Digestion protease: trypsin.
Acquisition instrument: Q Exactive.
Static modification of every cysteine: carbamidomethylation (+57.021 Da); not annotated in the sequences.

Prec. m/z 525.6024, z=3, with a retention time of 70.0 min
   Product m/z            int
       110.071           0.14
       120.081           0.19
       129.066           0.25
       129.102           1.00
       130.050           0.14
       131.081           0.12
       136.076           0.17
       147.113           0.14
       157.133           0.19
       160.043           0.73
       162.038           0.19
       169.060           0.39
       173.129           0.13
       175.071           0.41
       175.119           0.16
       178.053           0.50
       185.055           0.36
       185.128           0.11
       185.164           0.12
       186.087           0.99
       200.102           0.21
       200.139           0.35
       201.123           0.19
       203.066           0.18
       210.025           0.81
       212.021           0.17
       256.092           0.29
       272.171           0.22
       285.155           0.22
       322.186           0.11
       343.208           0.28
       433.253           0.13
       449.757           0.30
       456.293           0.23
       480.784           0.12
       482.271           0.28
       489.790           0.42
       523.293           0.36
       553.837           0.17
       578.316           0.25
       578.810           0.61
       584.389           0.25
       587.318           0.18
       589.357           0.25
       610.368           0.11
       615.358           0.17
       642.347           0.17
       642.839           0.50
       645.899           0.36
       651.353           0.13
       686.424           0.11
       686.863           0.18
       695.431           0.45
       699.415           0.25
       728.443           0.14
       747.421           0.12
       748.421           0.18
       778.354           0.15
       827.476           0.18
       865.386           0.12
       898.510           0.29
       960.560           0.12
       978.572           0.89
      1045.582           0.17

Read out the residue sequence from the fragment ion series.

The precursor at m/z 525.6024 with charge 3+ has a neutral mass of 1573.785 Da.

y ladder from the C-terminus, baseline water + proton = 19.018:
y1 175.119: +156.101 = R
y2 272.171: +97.052 = P
y3 343.208: +71.037 = A
y4 456.293: +113.085 = L/I
y5 584.389: +128.096 = K
y6 699.415: +115.026 = D
y7 827.476: +128.061 = Q
y8 898.510: +71.034 = A
y9 1045.582: +147.072 = F
Last y ion to MH+: 529.21 = a stretch of undetermined residues

So far the sequence reads <529.21>FAQDKLAPR, with masses in place of the unread parts. I and L are not distinguished.

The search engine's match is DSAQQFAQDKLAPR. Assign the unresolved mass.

DSAQQ accounts for the 529.21 gap (calc. 529.213).
Its calculated mass is 1573.785 Da, and the precursor gives 1573.785.

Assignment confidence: 99%
What each peak is: y10-NH3^2 = 578.81 | y11-NH3^2 = 642.84 | a2 = 175.07 | y9^2 = 523.29 | b2-H2O = 185.06 | y8^2 = 449.76 | b3-H2O = 256.09 | y8 = 898.51 | y3 = 343.21 | y6 = 699.42 | y5 = 584.39 | y10-H2O^2 = 578.32 | y4 = 456.29 | y2 = 272.17 | immonium F = 120.08 | y7 = 827.48 | y12^2 = 686.86 | y10^2 = 587.32 | b2 = 203.07 | y9 = 1045.58 | y11-H2O^2 = 642.35 | y1 = 175.12 | y11^2 = 651.35
Probably co-isolated: GQVLAKPGTIKPHTK, 3+, precursor 525.65. Ions: y1 = 147.11 | b2 = 186.09 | b3 = 285.16 | y4 = 482.27 | y5 = 610.37 | y9 = 978.57